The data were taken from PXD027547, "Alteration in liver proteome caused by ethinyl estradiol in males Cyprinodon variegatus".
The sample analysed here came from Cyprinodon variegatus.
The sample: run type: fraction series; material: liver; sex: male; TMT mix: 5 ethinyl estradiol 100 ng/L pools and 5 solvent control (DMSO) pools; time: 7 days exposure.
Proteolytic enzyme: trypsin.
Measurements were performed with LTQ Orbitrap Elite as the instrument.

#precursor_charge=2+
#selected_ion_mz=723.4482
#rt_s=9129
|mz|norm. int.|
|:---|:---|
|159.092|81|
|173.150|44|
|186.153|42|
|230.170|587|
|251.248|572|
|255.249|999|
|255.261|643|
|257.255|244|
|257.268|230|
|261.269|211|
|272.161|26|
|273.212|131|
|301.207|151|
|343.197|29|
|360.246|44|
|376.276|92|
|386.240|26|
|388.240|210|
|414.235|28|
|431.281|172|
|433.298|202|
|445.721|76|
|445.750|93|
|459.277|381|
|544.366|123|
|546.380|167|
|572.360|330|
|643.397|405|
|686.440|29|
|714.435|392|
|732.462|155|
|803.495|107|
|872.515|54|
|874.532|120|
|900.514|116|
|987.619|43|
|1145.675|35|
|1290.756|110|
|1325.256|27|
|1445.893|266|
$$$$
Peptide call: [TMT6plex]-ASALAAWLGK[TMT6plex], 99%
Chemical formula: C62[13C]8H114N14[15N]2O16
Calculated mass: 1444.8808 Da
Mass error: +0.7 ppm
Share of listed intensity explained: 57%
Backbone bonds with an ion: 9 of 9
Measured neutral mass: 1444.882 Da
Residues whose order the peaks leave open: none
Ion assignments: 159.092: immonium W, 230.170: intact tag, 272.161: internal-SAL, 273.212: a(1)+, 301.207: b(1)+, 343.197: internal-SALA, 360.246: a(2)+, 376.276: y(1)+, 388.240: b(2)+, 431.281: a(3)+, 433.298: y(2)+, 459.277: b(3)+, 544.366: a(4)+, 546.380: y(3)+, 572.360: b(4)+, 643.397: b(5)+, 686.440: a(6)+, 714.435: b(6)+, 732.462: y(4)+, 803.495: y(5)+, 872.515: a(7)+, 874.532: y(6)+, 900.514: b(7)+, 987.619: y(7)+, 1445.893: precursor+